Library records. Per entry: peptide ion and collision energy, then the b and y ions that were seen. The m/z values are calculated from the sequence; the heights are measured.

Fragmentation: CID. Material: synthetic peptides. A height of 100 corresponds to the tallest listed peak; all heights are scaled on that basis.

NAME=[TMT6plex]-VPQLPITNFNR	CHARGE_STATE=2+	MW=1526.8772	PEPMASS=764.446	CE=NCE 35
mz|rel. int.|ion
329.239|34|b1
554.350|4|b3
600.330|6|y10(2+)
651.321|2|y5
667.434|10|b4
861.458|21|y7
877.571|3|b6
974.542|6|y8
978.619|1|b7
1092.661|1|b8
1102.600|1|y9
1199.653|100|y10
1353.773|2|b10

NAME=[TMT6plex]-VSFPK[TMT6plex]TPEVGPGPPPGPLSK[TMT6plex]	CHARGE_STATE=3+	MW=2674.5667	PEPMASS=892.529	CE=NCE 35
mz|rel. int.|ion
329.239|6|b1
337.226|2|y4(2+)
365.737|1|y5(2+)
376.276|20|y1
414.263|7|y6(2+)
416.271|7|b2
462.789|1|y7(2+)
463.308|17|y2
511.316|2|y8(2+)
539.827|1|y9(2+)
559.852|3|b6(2+)
563.339|12|b3
588.353|4|y10(2+)
608.379|1|b7(2+)
616.864|2|y11(2+)
660.392|4|b4
666.398|5|y12(2+)
673.445|37|y4
722.434|31|b9(2+)
730.919|18|y13(2+)
779.446|2|y14(2+)
799.471|6|b11(2+)
827.982|100|b12(2+)
829.969|5|y15(2+)
924.572|44|y7
973.561|4|b15(2+)
1002.072|7|b16(2+)
1008.598|3|y16(2+)
1017.650|8|b5
1021.624|40|y8
1050.598|2|b17(2+)
1057.125|19|y17(2+)
1078.646|13|y9
1107.140|3|b18(2+)
1118.697|10|b6
1150.656|9|b19(2+)
1174.175|3|y19(2+)
1175.699|23|y10
1215.750|4|b7
1232.720|24|y11
1331.788|9|y12
1344.793|7|b8
1443.861|11|b9
1500.883|17|b10
1557.884|7|y14
1654.957|11|b12
1658.932|2|y15

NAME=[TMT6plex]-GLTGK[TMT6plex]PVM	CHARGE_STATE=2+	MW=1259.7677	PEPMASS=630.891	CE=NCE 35
mz|rel. int.|ion
287.192|10|b1
346.180|3|y3
400.276|13|b2
458.305|64|b5(2+)
501.323|11|b3
506.831|7|b6(2+)
556.366|100|b7(2+)
558.345|7|b4
703.437|4|y4
760.459|20|y5
861.507|22|y6
915.603|11|b5
974.591|6|y7

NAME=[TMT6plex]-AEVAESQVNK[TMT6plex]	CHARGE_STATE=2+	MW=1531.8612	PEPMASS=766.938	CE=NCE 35
mz|rel. int.|ion
301.207|26|b1
376.276|84|y1
402.742|23|y5(2+)
430.250|98|b2
490.319|66|y2
502.782|8|y7(2+)
529.318|66|b3
552.317|2|y8(2+)
589.387|54|y3
600.355|61|b4
616.838|3|y9(2+)
717.446|39|y4
729.398|95|b5
804.478|100|y5
816.430|30|b6
933.520|52|y6
944.489|41|b7
1004.557|87|y7
1043.557|44|b8
1103.626|57|y8
1157.600|48|b9
1232.668|28|y9

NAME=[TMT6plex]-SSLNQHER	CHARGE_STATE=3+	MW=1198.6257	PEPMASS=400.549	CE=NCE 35
mz|rel. int.|ion
175.119|17|y1
221.114|15|y3(2+)
285.143|5|y4(2+)
304.162|100|y2
317.202|5|b1
342.165|17|y5(2+)
404.234|10|b2
441.220|63|y3
442.223|17|y7(2+)
448.743|12|b6(2+)
513.264|22|b7(2+)
517.318|22|b3
569.279|22|y4
631.361|17|b4
683.322|7|y5
759.420|7|b5

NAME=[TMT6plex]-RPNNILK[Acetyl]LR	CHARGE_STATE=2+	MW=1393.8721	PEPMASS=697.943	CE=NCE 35
mz|rel. int.|ion
288.203|2|y2
356.209|1|b4(2+)
386.271|32|b1
412.751|2|b5(2+)
458.309|4|y3
469.293|5|b6(2+)
483.324|1|b2
505.311|2|y8(2+)
554.345|30|b7(2+)
571.393|4|y4
597.367|6|b3
610.887|42|b8(2+)
684.477|5|y5
711.410|3|b4
798.520|5|y6
824.494|4|b5
912.562|2|y7
937.578|14|b6
1009.615|100|y8
1107.684|11|b7
1220.768|26|b8

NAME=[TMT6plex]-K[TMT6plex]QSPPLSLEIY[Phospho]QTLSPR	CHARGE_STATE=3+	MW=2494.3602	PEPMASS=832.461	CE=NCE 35
mz|rel. int.|ion
272.172|9|y2
294.218|2|b1(2+)
358.247|8|b2(2+)
359.204|26|y3
401.763|25|b3(2+)
450.289|5|b4(2+)
472.288|8|y4
498.816|6|b5(2+)
529.258|4|y8(2+)
555.358|42|b6(2+)
573.336|12|y5
587.428|11|b1
598.874|54|b7(2+)
650.321|2|y10(2+)
655.416|32|b8(2+)
693.837|1|y11(2+)
701.394|28|y6
715.487|16|b2
719.937|100|b9(2+)
750.379|2|y12(2+)
776.479|32|b10(2+)
798.905|10|y13(2+)
802.519|31|b3
847.432|23|y14(2+)
890.948|1|y15(2+)
897.994|19|b11(2+)
899.571|7|b4
944.424|27|y7
954.977|7|y16(2+)
962.023|14|b12(2+)
1012.547|8|b13(2+)
1057.508|32|y8
1069.089|18|b14(2+)
1109.708|10|b6
1112.605|6|b15(2+)
1161.132|10|b16(2+)
1186.550|3|y9
1196.740|6|b7
1299.634|9|y10
1309.824|4|b8
1386.667|15|y11
1438.867|4|b9
1499.750|2|y12
1596.803|6|y13
1693.856|3|y14

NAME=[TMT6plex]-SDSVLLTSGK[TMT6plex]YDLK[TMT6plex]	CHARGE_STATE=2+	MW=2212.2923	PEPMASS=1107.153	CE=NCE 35
mz|rel. int.|ion
317.202|2|b1
376.276|24|y1
432.229|33|b2
489.360|97|y2
519.261|28|b3
604.387|9|y3
618.330|40|b4
634.884|5|y7(2+)
685.408|9|y8(2+)
723.932|3|b10(2+)
731.414|73|b5
741.950|16|y9(2+)
767.450|22|y4
798.492|13|y10(2+)
805.464|9|b11(2+)
844.498|51|b6
848.026|9|y11(2+)
862.977|100|b12(2+)
891.542|68|y12(2+)
919.519|16|b13(2+)
945.545|22|b7
949.056|13|y13(2+)
1032.578|27|b8
1089.599|63|b9
1124.708|5|y5
1181.729|36|y6
1268.761|45|y7
1369.809|73|y8
1446.857|17|b10
1482.893|37|y9
1595.977|28|y10
1609.920|13|b11
1695.046|6|y11
1724.947|96|b12
1782.078|36|y12
1838.031|15|b13
1897.105|4|y13

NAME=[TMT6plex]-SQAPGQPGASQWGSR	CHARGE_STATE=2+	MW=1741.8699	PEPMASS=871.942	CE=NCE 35
mz|rel. int.|ion
317.202|9|b1
319.172|2|y3
445.261|41|b2
505.252|4|y4
516.298|50|b3
613.351|2|b4
614.297|2|y12(2+)
633.310|3|y5
670.372|7|b5
720.342|7|y6
791.379|3|y7
798.431|62|b6
848.401|6|y8
945.454|76|y9
952.505|2|b8
1023.542|7|b9
1073.512|4|y10
1110.574|4|b10
1130.534|8|y11
1227.587|100|y12
1238.633|7|b11
1298.624|21|y13
1424.712|3|b12
1426.682|7|y14
1568.766|5|b14

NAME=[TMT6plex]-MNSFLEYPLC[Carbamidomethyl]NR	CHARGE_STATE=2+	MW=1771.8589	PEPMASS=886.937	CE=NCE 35
mz|rel. int.|ion
361.211|8|b1
449.193|2|y3
475.254|9|b2
562.286|13|b3
659.329|35|y5
706.835|1|y11(2+)
709.354|25|b4
822.438|84|b5
951.481|100|b6
1064.519|21|y8
1114.544|47|b7
1211.597|15|b8
1298.620|11|y10
1324.681|6|b9
1412.663|18|y11
1484.712|2|b10
1598.754|6|b11

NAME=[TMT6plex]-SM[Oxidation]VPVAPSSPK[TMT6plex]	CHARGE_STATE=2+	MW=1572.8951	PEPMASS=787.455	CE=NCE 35
mz|rel. int.|ion
317.202|4|b1
376.276|3|y1
464.238|17|b2
473.328|28|y2
506.305|1|y8(2+)
560.361|6|y3
563.306|29|b3
629.357|2|y10(2+)
647.393|3|y4
660.359|2|b4
744.445|64|y5
759.427|16|b5
815.482|26|y6
830.464|32|b6
914.551|3|y7
1011.604|100|y8
1014.549|4|b8
1101.581|11|b9
1110.672|7|y9
1257.707|2|y10

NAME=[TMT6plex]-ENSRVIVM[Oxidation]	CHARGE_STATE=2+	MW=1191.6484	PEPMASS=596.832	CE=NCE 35
mz|rel. int.|ion
265.122|5|y2
359.213|9|b1
378.206|2|y3
408.232|5|b5(2+)
464.774|42|b6(2+)
473.256|5|b2
477.274|7|y4
514.309|100|b7(2+)
560.288|7|b3
716.389|1|b4
720.407|2|y6
815.457|2|b5
834.450|5|y7
928.541|9|b6
1027.610|10|b7

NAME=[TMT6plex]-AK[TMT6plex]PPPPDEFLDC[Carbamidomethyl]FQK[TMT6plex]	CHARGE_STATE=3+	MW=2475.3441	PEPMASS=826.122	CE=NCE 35
mz|rel. int.|ion
301.207|3|b1
329.736|12|b2(2+)
376.276|31|y1
378.263|9|b3(2+)
406.220|3|y4(2+)
426.789|5|b4(2+)
475.315|1|b5(2+)
504.334|52|y2
520.276|3|y6(2+)
523.842|1|b6(2+)
581.355|99|b7(2+)
593.810|2|y7(2+)
645.877|45|b8(2+)
651.403|41|y3
658.465|92|b2
719.411|70|b9(2+)
755.518|9|b3
764.371|2|y10(2+)
775.953|100|b10(2+)
811.433|61|y4
812.898|27|y11(2+)
833.466|47|b11(2+)
852.571|2|b4
861.424|14|y12(2+)
909.950|84|y13(2+)
913.482|41|b12(2+)
926.460|82|y5
987.016|21|b13(2+)
1039.544|26|y6
1051.045|33|b14(2+)
1088.579|9|y14(2+)
1161.703|26|b7
1186.613|12|y7
1290.746|7|b8
1315.655|22|y8
1430.682|3|y9
1437.814|6|b9
1527.735|9|y10
1550.898|4|b10
1624.788|7|y11
1665.925|5|b11
1721.841|1|y12
1818.893|5|y13

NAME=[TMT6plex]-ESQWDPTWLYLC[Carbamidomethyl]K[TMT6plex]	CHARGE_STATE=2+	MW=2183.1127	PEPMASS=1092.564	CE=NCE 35
mz|rel. int.|ion
359.213|3|b1
376.276|6|y1
446.245|3|b2
536.306|8|y2
556.312|1|y6(2+)
574.303|9|b3
649.390|8|y3
760.383|8|b4
812.454|13|y4
875.410|100|b5
925.538|11|y5
972.462|3|b6
1073.510|2|b7
1111.617|6|y6
1212.665|2|y7
1259.589|5|b8
1309.718|82|y8
1372.673|6|b9
1424.745|10|y9
1535.737|5|b10
1610.824|4|y10
1648.821|4|b11
1808.852|2|b12
1825.914|4|y12